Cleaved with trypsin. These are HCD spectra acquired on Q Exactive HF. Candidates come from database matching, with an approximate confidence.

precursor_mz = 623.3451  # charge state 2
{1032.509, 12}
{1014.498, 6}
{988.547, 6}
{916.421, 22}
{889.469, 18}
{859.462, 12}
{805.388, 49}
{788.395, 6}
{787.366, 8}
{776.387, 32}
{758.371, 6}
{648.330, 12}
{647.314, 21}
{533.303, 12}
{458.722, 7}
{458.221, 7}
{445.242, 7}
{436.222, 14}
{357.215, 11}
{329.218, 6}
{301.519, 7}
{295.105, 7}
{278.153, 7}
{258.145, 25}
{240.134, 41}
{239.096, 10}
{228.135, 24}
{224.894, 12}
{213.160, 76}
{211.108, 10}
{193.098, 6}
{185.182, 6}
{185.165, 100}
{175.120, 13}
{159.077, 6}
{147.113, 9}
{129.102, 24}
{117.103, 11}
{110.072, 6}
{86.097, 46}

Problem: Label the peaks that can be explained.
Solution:
ion	m/z
y1	147.113
y5	533.303
y6	648.330
y8	776.387
y9	889.469
y9++	445.242
y10	988.547
b2	159.077
b3	258.145
b4	357.215
y1-H2O	129.102
y8-H2O	758.371
b3-H2O	240.134
a4	329.218
immonium L/I	86.097

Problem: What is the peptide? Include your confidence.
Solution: ASVVIGADGKNSK, probability 0.99

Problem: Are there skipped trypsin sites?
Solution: Cleavage did not occur after K10; the total is 1.

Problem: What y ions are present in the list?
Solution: y1, y5, y6, y8, y9 and y10.

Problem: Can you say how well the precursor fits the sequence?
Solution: With a calculated m/z of 623.3435, the error comes to +2.6 ppm.